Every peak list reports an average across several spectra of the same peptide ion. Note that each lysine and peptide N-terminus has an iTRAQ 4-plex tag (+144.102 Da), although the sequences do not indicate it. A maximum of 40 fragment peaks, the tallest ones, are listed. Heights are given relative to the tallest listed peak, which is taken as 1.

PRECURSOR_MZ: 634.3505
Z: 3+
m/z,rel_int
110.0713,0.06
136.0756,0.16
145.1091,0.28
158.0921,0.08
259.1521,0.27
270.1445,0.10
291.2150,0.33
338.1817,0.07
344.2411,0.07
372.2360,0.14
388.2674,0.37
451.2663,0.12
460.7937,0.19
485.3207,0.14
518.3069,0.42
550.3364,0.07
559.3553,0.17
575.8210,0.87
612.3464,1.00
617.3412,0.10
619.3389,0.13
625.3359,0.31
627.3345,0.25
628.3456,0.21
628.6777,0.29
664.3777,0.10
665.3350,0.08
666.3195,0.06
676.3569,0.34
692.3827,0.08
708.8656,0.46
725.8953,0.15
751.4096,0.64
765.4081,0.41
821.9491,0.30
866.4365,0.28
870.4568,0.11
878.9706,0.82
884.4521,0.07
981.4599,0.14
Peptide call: NIIYKDDSNVIYR
Estimated confidence: 0.99
Modified residues: only the fixed ones
Formula: C80[13C]6H137N21[15N]2O25
Matched intensity: 65%
Backbone bonds with an ion: 11 of 12
Peak identities: [(338.1817, "y2"), (451.2663, "y3"), (550.3364, "y4"), (664.3777, "y5"), (751.4096, "y6"), (866.4365, "y7"), (981.4599, "y8"), (627.3345, "y9++"), (708.8656, "y10++"), (765.4081, "y11++"), (821.9491, "y12++"), (259.1521, "b1"), (372.2360, "b2"), (485.3207, "b3"), (460.7937, "b5++"), (518.3069, "b6++"), (575.8210, "b7++"), (619.3389, "b8++"), (676.3569, "b9++"), (725.8953, "b10++"), (158.0921, "y1-NH3"), (344.2411, "a2"), (628.3456, "prec-H2O+++"), (628.6777, "prec-NH3+++"), (666.3195, "YKDD internal"), (136.0756, "imm Y"), (145.1091, "intact tag")]

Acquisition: Sampled organism(s): Plasmodium falciparum. The fragments were produced by HCD.